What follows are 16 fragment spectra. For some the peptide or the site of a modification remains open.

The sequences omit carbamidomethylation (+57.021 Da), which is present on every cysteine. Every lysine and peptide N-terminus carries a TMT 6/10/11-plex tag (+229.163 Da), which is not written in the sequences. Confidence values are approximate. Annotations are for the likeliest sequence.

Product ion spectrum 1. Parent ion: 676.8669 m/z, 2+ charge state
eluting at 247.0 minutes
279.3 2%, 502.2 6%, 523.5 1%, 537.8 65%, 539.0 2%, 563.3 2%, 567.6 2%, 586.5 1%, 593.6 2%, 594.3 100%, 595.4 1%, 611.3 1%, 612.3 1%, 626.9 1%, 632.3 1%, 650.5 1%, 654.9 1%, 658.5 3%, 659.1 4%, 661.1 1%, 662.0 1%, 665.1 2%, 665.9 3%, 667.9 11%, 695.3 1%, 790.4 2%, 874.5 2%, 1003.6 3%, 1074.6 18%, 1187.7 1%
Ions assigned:
y(2) +LF	279.3
y(7)	790.4
b(3) +GFE	563.3
b(6) +PTL	874.5
b(7) +E	1003.6
b(8) +A	1074.6
prec-18^2	667.9
Suggested sequence: GFEPTLEALF 0.90
PTMs: only the fixed ones
Molecular formula: C62[13C]4H98N11[15N]O18
Matched intensity: 17%
Protein: Apolipoprotein B-100 (Apob, Q7TMA5)

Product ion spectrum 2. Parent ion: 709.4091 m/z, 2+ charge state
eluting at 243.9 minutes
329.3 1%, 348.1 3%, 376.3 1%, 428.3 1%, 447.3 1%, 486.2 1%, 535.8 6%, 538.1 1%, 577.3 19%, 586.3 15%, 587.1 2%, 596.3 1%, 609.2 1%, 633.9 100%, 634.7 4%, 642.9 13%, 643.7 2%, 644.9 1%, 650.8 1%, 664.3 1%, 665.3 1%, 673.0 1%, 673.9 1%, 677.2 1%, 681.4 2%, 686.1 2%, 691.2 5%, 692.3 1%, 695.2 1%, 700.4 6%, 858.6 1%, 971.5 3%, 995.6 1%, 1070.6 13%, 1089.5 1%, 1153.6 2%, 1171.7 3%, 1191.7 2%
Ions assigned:
y(3) +TLD	348.1
b(7)	971.5
b(8) +V	1070.6
b(9) +T	1171.7
prec-18^2	700.4
Suggested sequence: VVFGPELVTLD 0.90
PTMs: only the fixed ones
Molecular formula: C64[13C]4H109N12[15N]O19
Matched intensity: 12%
Protein: Major vault protein (Mvp, Q62667)

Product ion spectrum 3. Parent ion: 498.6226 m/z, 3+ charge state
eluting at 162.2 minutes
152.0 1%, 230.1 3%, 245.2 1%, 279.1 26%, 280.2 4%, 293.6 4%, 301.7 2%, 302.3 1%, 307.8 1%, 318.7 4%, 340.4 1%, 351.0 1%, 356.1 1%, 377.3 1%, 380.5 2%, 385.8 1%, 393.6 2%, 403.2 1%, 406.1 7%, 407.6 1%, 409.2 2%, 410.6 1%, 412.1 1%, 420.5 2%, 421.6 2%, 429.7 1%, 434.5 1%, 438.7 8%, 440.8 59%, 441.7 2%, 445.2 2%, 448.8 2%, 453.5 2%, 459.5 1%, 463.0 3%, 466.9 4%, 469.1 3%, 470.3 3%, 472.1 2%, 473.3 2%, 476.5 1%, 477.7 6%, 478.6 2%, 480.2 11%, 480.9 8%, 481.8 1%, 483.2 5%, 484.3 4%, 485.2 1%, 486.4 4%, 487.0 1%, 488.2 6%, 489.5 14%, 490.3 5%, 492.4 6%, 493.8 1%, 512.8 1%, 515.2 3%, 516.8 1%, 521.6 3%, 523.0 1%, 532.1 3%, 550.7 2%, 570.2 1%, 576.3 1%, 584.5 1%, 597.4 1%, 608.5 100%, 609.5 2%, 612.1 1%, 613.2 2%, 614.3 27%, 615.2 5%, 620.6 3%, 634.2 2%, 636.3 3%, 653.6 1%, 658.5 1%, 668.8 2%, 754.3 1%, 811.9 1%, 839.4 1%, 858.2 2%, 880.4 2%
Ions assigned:
y(2) +PY	279.1
y(3) +K	636.3
y(5) +PM(ox)	880.4
y(5)^2	440.8
b(2) +VW	515.2
b(3) +V	614.3
b(6)^2 +PM(ox)K	608.5
b(3) isotope	615.2
Suggested sequence: VWVPM(ox)KPY 0.90
PTMs: oxidation on M5
Molecular formula: C67[13C]8H114N12[15N]2O15S
Matched intensity: 53%

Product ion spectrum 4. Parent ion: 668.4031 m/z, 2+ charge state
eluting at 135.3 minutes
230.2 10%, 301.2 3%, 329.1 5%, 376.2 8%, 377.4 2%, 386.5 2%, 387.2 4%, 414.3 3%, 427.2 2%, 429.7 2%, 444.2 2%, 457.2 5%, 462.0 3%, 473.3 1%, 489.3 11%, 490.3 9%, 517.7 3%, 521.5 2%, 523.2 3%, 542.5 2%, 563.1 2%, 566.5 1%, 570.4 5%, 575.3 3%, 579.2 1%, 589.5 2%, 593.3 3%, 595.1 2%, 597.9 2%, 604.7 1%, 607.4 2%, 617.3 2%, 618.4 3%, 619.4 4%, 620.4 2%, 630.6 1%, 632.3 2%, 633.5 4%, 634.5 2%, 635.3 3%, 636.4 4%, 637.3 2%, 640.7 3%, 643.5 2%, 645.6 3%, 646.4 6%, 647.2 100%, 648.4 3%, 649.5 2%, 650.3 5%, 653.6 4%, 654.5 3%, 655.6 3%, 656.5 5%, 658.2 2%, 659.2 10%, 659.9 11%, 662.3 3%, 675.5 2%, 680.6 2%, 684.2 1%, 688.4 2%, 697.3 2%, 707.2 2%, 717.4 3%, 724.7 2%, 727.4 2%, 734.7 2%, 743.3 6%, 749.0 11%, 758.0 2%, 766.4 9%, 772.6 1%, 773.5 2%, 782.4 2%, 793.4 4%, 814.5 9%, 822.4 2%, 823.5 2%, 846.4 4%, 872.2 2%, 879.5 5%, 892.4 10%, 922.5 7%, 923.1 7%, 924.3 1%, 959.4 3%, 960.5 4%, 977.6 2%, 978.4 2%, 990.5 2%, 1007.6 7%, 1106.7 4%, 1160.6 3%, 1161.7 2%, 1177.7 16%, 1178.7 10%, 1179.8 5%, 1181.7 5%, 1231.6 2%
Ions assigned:
y(1) +K	376.2
y(3) +EN	619.4
y(4) +F	766.4
y(5) +I	879.5
y(6) +Q	1007.6
b(2) +VQ	457.2
b(3) +I	570.4
b(4) +F	717.4
b(5) +E	846.4
b(6) +N	960.5
y(6)-17	990.5
a(1)	301.2
prec-18^2	659.2
y(1) isotope	377.4
Suggested sequence: VQIFENK 0.99
PTMs: only the fixed ones
Molecular formula: C56[13C]8H104N12[15N]2O16
Matched intensity: 15%
Protein: Galactose-1-phosphate uridylyltransferase (Galt, P43424)

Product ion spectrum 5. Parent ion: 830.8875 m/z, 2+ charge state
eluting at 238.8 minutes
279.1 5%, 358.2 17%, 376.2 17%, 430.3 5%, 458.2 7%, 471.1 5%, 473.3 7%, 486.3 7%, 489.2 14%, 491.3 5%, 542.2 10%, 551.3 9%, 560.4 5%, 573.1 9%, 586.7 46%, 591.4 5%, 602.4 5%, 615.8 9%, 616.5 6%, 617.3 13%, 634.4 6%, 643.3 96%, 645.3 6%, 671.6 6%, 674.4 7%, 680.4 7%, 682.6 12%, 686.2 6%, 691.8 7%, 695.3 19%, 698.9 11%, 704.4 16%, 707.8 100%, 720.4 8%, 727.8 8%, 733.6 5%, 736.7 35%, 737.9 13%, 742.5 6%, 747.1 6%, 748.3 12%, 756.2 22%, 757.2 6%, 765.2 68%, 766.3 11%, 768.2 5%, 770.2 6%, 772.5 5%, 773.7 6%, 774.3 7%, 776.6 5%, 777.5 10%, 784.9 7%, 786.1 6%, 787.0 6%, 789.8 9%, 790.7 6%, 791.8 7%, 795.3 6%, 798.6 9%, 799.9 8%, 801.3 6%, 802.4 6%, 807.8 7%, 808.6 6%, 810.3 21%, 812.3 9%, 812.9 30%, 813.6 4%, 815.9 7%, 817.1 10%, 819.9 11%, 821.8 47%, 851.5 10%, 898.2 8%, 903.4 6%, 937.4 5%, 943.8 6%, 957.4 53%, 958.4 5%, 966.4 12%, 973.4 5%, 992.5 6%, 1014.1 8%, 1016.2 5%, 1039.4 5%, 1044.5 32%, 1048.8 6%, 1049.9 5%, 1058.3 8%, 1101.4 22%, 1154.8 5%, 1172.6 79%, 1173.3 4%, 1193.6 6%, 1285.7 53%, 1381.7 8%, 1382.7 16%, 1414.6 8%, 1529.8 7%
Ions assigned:
y(3) +EDI	376.2
y(4) +L	489.2
y(5) +A	560.4
y(6) +G	617.3
y(7) +S	704.4
y(8) +F	851.5
y(9) +D	966.4
b(2) +TC	491.3
b(4) +GF	695.3
b(5) +D	810.3
b(6) +F	957.4
b(7) +S	1044.5
b(8) +G	1101.4
b(9) +A	1172.6
b(10) +L	1285.7
b(11) +E	1414.6
b(12) +D	1529.8
y(3)-18	358.2
y(5)-18	542.2
b(2)-18	473.3
prec-18^2	821.8
b(6) isotope	958.4
Suggested sequence: TCGFDFSGALEDI 0.99
PTMs: only the fixed ones
Molecular formula: C70[13C]4H110N15[15N]O25S
Matched intensity: 34%

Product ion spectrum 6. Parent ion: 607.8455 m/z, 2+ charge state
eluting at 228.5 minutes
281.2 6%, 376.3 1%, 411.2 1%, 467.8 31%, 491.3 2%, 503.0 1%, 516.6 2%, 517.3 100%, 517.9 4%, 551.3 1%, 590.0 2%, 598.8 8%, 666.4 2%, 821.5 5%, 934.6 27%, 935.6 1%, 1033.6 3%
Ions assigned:
y(2) +VY	281.2
b(5)	821.5
b(6) +I	934.6
b(7) +V	1033.6
prec-18^2	598.8
b(6) isotope	935.6
Suggested sequence: TLYDVIVY 0.90
PTMs: only the fixed ones
Molecular formula: C56[13C]4H92N9[15N]O16
Matched intensity: 25%
Protein: Iron-sulfur cluster assembly factor IBA57, mitochondrial (Iba57, D4ADG2)

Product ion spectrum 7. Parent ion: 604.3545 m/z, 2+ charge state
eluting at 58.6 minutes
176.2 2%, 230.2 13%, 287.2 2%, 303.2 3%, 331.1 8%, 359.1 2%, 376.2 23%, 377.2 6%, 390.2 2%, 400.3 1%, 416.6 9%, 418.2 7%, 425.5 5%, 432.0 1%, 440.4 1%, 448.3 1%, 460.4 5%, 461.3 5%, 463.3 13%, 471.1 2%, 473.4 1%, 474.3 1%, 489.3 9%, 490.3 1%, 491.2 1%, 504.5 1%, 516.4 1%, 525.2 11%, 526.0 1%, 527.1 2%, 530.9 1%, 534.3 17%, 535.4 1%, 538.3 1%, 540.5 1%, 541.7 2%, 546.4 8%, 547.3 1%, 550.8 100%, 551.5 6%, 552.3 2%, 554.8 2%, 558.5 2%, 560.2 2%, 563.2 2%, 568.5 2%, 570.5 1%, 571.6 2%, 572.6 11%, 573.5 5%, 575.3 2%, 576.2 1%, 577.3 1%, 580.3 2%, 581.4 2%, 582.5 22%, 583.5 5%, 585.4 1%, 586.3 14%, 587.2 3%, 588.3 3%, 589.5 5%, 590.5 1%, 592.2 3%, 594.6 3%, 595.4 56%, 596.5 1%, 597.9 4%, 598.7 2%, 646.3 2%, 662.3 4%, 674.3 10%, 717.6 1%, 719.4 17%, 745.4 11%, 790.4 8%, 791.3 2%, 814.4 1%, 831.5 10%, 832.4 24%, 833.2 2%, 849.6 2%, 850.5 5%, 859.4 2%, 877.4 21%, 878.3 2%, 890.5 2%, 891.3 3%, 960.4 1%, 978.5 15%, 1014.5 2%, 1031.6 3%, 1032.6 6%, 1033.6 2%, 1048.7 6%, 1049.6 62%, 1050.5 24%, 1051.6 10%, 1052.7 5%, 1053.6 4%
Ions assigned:
y(1) +K	376.2
y(2) +S	463.3
y(3) +A	534.3
y(4) +Q	662.3
y(5) +G	719.4
y(6) +A	790.4
y(7) +S	877.4
b(1) +T	331.1
b(2) +S	418.2
b(3) +A	489.3
b(4) +G	546.4
b(5) +Q	674.3
b(6) +A	745.4
b(7) +S	832.4
a(1)	303.2
prec-18^2	595.4
y(1) isotope	377.2
b(3) isotope	490.3
y(3) isotope	535.4
b(4) isotope	547.3
y(6) isotope	791.3
y(7) isotope	878.3
Suggested sequence: TSAGQASK 0.99
PTMs: only the fixed ones
Molecular formula: C45[13C]8H92N12[15N]2O17
Matched intensity: 35%

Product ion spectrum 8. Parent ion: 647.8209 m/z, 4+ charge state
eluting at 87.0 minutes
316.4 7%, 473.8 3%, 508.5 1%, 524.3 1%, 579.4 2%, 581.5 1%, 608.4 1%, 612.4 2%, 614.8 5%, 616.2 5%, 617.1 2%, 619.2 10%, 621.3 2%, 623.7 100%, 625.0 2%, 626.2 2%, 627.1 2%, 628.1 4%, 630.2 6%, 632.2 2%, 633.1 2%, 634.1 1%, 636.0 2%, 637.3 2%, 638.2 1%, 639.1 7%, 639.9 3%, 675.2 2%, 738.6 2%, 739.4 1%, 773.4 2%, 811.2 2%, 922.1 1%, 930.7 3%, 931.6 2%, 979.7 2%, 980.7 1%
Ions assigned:
y(3)^2 +VRK	316.4
y(6)^2 +AED	473.8
b(15)-98^2	930.7
prec-98^4	623.7
Suggested sequence: VLHAQCHSTPDS(ph)AEDVRK 0.45

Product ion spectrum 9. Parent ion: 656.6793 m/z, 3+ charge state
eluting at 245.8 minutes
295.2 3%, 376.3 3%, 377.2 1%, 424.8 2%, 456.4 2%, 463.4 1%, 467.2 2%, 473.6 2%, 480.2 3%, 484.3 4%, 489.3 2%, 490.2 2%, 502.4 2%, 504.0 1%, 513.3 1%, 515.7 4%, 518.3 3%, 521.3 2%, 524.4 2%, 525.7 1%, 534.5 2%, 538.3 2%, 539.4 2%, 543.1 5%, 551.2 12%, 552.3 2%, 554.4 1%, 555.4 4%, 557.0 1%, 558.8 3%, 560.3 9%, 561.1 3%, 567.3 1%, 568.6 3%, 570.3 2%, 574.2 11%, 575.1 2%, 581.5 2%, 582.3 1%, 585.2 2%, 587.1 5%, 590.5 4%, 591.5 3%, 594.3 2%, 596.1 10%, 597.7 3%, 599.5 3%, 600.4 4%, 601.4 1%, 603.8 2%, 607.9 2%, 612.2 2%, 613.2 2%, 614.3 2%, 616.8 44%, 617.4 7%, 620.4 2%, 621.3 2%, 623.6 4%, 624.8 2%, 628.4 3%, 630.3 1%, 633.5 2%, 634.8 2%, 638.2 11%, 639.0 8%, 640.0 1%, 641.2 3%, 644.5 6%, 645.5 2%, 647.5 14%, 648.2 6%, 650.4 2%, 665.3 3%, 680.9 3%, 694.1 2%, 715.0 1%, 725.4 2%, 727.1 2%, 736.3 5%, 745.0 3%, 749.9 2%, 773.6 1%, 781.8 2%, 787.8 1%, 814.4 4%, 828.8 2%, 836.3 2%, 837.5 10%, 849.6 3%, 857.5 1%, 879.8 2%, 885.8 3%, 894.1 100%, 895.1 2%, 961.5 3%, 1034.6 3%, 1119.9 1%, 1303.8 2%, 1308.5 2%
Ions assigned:
y(2) +IY	295.2
y(4) +GQ	480.2
y(6) +GQ	665.3
y(7) +A	736.3
y(8) +L	849.6
b(3) +LEQ	600.4
b(5) +DV	814.4
b(6) +F	961.5
b(8)^2 +SA	560.3
b(9)^2 +L	616.8
b(10) +A	1303.8
b(11)^2 +G	680.9
b(12)^2 +Q	745.0
b(14)^2 +GQ	837.5
b(15)^2 +I	894.1
y(6)-17	648.2
b(8)-18^2	551.2
b(3) isotope	601.4
Suggested sequence: LEQDVFSALAGQGQIY 0.90
PTMs: only the fixed ones
Molecular formula: C86[13C]4H139N20[15N]O28
Matched intensity: 48%
Protein: Mannose-1-phosphate guanylyltransferase regulatory subunit alpha (Gmppa, Q5XIC1)

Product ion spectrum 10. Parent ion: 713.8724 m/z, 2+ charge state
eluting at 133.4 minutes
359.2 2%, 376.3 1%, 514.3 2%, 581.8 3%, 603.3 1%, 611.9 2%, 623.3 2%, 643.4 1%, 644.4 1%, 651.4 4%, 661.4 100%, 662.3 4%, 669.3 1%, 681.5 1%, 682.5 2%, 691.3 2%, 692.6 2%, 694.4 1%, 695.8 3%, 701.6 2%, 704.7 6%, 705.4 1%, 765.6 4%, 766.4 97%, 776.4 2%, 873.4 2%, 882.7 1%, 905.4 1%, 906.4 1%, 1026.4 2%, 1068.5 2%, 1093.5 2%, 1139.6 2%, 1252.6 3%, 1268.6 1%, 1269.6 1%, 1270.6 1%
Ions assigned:
y(5)	661.4
y(6) +D	776.4
b(3) +EYE	651.4
b(4) +D	766.4
b(6) +PY	1026.4
b(8) +LI	1252.6
prec-18^2	704.7
y(5) isotope	662.3
Suggested sequence: EYEDPYLIR 0.99
PTMs: only the fixed ones
Molecular formula: C63[13C]4H100N13[15N]O20
Matched intensity: 82%

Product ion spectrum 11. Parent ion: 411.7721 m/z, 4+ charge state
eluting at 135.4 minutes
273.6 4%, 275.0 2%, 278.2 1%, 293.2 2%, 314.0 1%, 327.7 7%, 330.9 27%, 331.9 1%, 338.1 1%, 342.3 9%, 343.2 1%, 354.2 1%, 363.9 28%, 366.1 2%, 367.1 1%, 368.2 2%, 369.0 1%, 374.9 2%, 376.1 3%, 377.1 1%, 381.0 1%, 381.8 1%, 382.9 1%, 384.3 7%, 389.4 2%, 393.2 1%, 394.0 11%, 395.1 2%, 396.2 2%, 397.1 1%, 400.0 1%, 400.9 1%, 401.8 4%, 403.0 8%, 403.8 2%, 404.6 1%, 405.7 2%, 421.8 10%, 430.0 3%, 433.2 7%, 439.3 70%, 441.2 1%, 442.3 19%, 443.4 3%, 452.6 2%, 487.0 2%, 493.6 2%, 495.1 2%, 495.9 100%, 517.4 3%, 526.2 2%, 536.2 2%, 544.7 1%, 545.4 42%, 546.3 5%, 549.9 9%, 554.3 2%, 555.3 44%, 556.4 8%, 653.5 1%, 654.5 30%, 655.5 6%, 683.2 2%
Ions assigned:
y(2) +GK	433.2
y(3)^2 +L	273.6
y(4)^2 +H	342.3
y(6)^2 +GH	439.3
y(7)^2 +L	495.9
y(7)^3	330.9
y(8)^2 +V	545.4
y(8)^3	363.9
b(2) +IV	442.3
b(3) +I	555.3
b(4) +V	654.5
b(5)^2 +L	384.3
b(8)^2 +GHH	549.9
b(2) isotope	443.4
b(3) isotope	556.4
b(4) isotope	655.5
Suggested sequence: IVIVLGHHLGK 0.99
PTMs: only the fixed ones
Molecular formula: C72[13C]8H136N18[15N]2O16
Matched intensity: 79%

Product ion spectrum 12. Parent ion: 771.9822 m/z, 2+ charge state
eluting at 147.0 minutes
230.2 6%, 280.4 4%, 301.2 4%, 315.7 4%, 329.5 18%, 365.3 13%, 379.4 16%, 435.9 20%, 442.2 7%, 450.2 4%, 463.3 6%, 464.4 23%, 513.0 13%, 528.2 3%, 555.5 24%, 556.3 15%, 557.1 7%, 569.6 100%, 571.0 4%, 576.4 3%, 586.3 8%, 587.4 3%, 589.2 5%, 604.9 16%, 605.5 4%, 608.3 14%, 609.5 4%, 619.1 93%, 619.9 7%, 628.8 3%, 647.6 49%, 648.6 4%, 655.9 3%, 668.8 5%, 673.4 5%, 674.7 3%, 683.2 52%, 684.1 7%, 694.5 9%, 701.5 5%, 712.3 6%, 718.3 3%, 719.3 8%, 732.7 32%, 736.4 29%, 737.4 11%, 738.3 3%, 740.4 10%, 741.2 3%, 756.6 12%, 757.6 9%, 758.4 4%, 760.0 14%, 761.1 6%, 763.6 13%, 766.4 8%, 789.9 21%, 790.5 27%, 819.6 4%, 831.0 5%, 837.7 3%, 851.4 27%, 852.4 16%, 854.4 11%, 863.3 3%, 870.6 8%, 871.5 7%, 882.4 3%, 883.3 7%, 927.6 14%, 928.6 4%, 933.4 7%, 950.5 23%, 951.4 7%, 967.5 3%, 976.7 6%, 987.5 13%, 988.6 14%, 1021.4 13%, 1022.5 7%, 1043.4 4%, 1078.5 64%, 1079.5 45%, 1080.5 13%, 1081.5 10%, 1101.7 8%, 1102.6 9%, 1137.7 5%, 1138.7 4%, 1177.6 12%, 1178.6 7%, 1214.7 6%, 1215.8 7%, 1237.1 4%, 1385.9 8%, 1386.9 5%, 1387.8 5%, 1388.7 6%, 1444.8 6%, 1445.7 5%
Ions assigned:
y(2) +SK	463.3
y(3) +I	576.4
y(8)	987.5
y(9) +N	1101.7
y(10) +I	1214.7
b(2) +VI	442.2
b(5) +NPS	740.4
b(7) +GG	854.4
b(8) +L	967.5
b(8)-17	950.5
a(1)	301.2
a(3)	528.2
b(5) isotope	741.2
b(8)-17 isotope	951.4
Suggested sequence: VINPSGGLISK 0.55

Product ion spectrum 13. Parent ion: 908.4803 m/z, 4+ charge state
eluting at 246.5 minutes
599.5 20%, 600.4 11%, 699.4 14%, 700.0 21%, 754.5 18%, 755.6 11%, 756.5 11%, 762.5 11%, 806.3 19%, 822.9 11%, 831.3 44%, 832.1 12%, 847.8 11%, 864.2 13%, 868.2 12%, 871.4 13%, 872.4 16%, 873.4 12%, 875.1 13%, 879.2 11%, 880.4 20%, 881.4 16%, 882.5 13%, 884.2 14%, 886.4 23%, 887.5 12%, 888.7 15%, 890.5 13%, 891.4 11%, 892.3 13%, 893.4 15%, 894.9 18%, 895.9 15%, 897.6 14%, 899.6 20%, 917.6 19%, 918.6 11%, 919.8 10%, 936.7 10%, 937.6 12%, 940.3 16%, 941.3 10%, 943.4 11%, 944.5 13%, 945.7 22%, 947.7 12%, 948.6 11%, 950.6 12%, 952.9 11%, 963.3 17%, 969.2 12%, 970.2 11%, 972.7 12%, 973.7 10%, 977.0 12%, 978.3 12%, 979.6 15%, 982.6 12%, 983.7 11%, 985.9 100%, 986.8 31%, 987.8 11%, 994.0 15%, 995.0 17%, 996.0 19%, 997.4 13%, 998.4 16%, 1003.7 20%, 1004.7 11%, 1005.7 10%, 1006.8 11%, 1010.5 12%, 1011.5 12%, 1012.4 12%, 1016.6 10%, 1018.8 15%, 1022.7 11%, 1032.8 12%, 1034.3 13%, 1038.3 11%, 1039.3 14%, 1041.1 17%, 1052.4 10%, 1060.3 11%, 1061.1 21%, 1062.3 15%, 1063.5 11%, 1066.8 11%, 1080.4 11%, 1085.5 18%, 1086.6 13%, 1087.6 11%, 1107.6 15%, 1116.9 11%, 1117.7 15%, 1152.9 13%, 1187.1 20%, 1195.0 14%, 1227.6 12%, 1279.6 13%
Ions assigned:
y(5)	599.5
y(6) +Y	762.5
y(7) +Q	890.5
y(14)^2	831.3
y(15)^2 +V	880.4
y(16)^2 +N	937.6
y(20)^2	1152.9
b(15)^2	936.7
b(16)^2 +V	985.9
Suggested sequence: VQ(deam)ALIYPALQALDMNVPSQQENSQYPLLTR 0.25; VQALIYPALQALDMN(deam)VPSQQENSQYPLLTR 0.15; VQALIYPALQ(deam)ALDMNVPSQQENSQYPLLTR 0.10

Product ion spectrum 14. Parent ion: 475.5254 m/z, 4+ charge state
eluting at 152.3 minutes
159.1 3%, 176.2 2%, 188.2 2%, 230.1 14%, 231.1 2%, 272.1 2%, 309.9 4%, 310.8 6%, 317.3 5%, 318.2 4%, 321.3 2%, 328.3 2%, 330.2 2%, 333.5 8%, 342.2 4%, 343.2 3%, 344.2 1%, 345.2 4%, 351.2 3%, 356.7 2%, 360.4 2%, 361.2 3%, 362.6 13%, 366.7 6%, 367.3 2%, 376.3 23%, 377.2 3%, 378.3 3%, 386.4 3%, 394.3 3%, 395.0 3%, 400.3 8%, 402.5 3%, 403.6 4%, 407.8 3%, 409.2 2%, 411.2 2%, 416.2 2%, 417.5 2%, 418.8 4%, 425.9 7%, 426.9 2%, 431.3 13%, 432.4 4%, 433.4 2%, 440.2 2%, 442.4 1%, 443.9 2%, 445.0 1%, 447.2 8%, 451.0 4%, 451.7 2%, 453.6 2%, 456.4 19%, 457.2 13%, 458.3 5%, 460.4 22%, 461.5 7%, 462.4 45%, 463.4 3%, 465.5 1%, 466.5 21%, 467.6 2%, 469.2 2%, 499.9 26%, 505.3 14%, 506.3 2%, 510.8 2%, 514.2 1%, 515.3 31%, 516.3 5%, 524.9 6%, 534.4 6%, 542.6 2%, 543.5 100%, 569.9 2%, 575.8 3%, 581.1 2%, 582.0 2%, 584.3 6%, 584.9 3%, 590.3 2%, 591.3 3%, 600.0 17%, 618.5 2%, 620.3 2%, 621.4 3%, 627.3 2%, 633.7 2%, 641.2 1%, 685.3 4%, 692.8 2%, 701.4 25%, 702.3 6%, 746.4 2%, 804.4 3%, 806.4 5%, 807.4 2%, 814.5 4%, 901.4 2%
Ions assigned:
y(5)^2	431.3
y(6)^2 +H	499.9
y(6)^3	333.5
y(7)^2 +S	543.5
y(7)^3	362.6
y(8)^2 +L	600.0
y(9)^3 +W	462.4
b(2) +GL	400.3
b(3) +D	515.3
b(4) +W	701.4
b(5) +L	814.5
imm(W)	159.1
b(3) isotope	516.3
b(4) isotope	702.3
Suggested sequence: GLDWLSHELSKR 0.99
PTMs: only the fixed ones
Molecular formula: C80[13C]8H141N21[15N]2O23
Matched intensity: 46%
Protein: ADP-ribosylation factor 5 (Arf5, P84083)

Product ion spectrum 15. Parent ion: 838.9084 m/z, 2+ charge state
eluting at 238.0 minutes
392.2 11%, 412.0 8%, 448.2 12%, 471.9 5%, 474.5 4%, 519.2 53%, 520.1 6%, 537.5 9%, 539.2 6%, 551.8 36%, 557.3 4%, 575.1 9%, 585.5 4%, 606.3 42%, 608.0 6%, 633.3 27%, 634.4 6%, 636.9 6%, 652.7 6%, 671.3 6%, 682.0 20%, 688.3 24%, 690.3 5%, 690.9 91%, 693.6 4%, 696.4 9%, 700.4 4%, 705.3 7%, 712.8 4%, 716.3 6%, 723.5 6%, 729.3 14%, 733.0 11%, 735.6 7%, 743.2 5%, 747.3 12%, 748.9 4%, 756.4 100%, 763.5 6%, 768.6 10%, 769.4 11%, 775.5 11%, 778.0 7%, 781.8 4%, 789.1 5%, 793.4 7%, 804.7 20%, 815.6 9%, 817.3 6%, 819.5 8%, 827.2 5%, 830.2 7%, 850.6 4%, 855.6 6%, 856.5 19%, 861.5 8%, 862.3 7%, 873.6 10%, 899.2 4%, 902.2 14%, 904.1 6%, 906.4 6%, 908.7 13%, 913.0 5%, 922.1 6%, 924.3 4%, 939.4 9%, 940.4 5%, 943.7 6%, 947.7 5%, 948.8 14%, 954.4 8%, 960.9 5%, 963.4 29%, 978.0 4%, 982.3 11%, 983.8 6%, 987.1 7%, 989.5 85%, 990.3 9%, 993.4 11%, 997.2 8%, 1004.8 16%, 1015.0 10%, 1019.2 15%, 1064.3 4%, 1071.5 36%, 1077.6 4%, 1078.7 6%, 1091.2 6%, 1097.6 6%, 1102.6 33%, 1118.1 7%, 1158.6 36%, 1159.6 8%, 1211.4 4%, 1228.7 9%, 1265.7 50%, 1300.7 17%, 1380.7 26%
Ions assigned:
y(5)	688.3
y(9)	1071.5
y(10) +S	1158.6
y(12) +AA	1300.7
b(2) +FA	448.2
b(3) +A	519.2
b(4) +S	606.3
b(7) +PTG	861.5
b(8) +Q	989.5
b(9) +L	1102.6
b(10) +Y	1265.7
b(11) +D	1380.7
y(4)-18	557.3
b(3) isotope	520.1
y(10) isotope	1159.6
Suggested sequence: FAASPTGQLYDMF 0.99
PTMs: only the fixed ones
Molecular formula: C75[13C]4H114N15[15N]O22S
Matched intensity: 33%

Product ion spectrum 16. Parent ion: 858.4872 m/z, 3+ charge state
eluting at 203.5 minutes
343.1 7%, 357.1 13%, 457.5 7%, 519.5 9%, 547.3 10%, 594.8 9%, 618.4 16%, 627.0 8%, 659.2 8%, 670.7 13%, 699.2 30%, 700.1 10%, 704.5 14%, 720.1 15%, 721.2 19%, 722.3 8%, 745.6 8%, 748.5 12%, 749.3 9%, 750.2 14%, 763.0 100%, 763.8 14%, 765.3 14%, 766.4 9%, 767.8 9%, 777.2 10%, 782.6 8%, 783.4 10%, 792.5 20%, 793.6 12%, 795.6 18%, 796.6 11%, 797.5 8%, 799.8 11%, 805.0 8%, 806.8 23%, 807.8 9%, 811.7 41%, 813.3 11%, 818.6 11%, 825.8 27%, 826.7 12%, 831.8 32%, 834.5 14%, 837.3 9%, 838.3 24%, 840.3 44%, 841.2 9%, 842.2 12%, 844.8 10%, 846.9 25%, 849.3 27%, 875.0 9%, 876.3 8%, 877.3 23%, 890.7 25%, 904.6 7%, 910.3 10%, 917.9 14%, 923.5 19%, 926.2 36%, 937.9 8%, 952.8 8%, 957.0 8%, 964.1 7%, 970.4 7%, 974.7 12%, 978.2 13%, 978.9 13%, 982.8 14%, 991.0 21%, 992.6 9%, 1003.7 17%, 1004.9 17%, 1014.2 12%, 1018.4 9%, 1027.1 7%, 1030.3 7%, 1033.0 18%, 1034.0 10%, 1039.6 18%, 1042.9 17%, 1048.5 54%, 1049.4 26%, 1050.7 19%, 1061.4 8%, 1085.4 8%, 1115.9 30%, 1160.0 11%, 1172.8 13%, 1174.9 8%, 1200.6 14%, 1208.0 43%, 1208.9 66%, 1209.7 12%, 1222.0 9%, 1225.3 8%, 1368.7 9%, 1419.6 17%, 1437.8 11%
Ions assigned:
y(3) +GNK	547.3
y(4) +A	618.4
y(5) +F	765.3
y(7) +PW	1048.5
y(9)^2 +KQ	767.8
y(12)^2 +FLG	926.2
y(15)^2 +YSE	1115.9
b(1) +L	343.1
b(7)	1039.6
b(8)^2 +K	699.2
b(9)^2 +Q	763.0
b(10)^2 +P	811.7
b(11)^2 +W	904.6
b(12)^2 +F	978.2
b(4)-18	704.5
y(5) isotope	766.4
y(7) isotope	1049.4
Suggested sequence: LYSEFLGKQPWFAGNK selected as M+1 0.99
PTMs: only the fixed ones
Molecular formula: C115[13C]12H189N24[15N]3O29
Matched intensity: 27%

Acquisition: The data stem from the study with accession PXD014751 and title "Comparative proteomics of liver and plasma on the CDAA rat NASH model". The material is from Rattus norvegicus. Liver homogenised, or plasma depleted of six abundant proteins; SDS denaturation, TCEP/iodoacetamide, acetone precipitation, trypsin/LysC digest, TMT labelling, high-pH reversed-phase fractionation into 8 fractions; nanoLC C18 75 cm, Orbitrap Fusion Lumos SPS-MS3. Sample conditions: strain: Han Wistar (RjHan:WI); time: 12 weeks on diet; diet: CDAA and CSAA animals mixed in one TMT plex. The protease here was trypsin. For these measurements the instrument was Orbitrap Fusion Lumos and fragmentation was done by CID. The fragment scans are low resolution (about ±0.5 m/z).